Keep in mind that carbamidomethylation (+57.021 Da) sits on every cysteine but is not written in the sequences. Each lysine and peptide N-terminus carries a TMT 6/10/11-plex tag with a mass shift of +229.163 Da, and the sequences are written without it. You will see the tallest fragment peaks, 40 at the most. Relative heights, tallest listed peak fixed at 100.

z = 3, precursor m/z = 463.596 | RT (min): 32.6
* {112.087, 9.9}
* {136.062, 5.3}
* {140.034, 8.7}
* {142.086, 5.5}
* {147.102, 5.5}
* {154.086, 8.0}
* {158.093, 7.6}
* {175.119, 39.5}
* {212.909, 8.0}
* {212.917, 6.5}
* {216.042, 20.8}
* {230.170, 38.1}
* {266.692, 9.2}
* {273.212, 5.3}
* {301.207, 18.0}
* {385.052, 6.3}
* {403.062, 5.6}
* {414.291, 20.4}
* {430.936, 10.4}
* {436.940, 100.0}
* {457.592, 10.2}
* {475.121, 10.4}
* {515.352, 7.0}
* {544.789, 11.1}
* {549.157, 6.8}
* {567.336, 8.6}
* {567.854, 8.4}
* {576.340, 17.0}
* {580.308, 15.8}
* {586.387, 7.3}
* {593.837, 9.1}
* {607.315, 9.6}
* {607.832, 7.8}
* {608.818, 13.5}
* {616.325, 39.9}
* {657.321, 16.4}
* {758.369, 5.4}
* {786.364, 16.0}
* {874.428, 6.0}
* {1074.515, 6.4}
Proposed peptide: ALY(ph)EAKR
Chance of being right: 99%
PTMs: phosphorylation on Y3; Calculated monoisotopic mass: 1387.7630 Da; Intensity explained: 46%; Backbone bonds with an ion: 6 of 6; Protein match: Integrin alpha-3 (ITGA3, P26006); Residues: 1026-1032; Organism: Homo sapiens; Observed mass: 1387.766 Da
Peaks accounted for: 175.119 -> y1, 266.692 -> y2^2, 544.789 -> y6^2, 301.207 -> b1, 414.291 -> b2, 657.321 -> b3, 786.364 -> b4, 607.832 -> b6^2, 158.093 -> y1-NH3, 515.352 -> y2-NH3, 586.387 -> y3-NH3, 273.212 -> a1, 758.369 -> a4, 430.936 -> parent-H3PO4^3, 457.592 -> parent-H2O^3, 112.087 -> immonium R-NH3, 216.042 -> immonium Y(ph), 230.170 -> cleaved tag

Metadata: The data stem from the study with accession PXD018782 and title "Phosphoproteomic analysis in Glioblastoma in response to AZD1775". The sample is from Homo sapiens. The protein sample was treated with trypsin for digestion. Fragmentation technique: HCD.